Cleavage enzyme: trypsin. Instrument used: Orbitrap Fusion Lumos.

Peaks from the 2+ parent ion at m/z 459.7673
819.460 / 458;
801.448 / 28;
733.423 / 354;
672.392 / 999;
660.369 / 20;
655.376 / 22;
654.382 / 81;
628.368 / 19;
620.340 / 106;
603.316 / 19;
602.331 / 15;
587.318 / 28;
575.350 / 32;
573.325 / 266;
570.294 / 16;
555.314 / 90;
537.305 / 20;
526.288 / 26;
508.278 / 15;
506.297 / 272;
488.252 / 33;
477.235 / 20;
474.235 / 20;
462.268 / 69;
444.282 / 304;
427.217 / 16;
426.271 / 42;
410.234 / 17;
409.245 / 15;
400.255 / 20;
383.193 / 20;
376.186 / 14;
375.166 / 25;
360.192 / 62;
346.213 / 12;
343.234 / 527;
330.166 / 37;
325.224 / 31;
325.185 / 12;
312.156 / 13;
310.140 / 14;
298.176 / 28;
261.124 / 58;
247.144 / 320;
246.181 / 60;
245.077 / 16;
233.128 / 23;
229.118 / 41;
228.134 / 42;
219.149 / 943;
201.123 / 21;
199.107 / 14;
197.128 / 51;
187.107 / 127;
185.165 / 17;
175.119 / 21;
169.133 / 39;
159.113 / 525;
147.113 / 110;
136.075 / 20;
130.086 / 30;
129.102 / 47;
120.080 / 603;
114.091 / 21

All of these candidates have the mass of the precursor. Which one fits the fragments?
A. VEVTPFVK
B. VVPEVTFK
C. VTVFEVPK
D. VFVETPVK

Result: D, VFVETPVK.

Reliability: 0.99
Explained peaks:
* 120.08 = immonium F
* 129.10 = y_1-H2O
* 130.09 = y_1-NH3
* 147.11 = y_1
* 169.13 = internal-PV-CO
* 197.13 = internal-PV
* 199.11 = internal-TP
* 201.12 = internal-VE-CO
* 219.15 = a_2
* 229.12 = internal-VE
* 246.18 = y_2
* 247.14 = b_2
* 298.18 = internal-TPV
* 312.16 = internal-VET-H2O
* 325.22 = y_3-H2O
* 330.17 = internal-VET
* 343.23 = y_3
* 346.21 = b_3
* 376.19 = internal-FVE
* 410.23 = y_7(2+)
* 426.27 = y_4-H2O
* 427.22 = internal-VETP
* 444.28 = y_4
* 477.24 = internal-FVET
* 555.31 = y_5-H2O
* 573.33 = y_5
* 654.38 = y_6-H2O
* 672.39 = y_6
* 801.45 = y_7-H2O
* 819.46 = y_7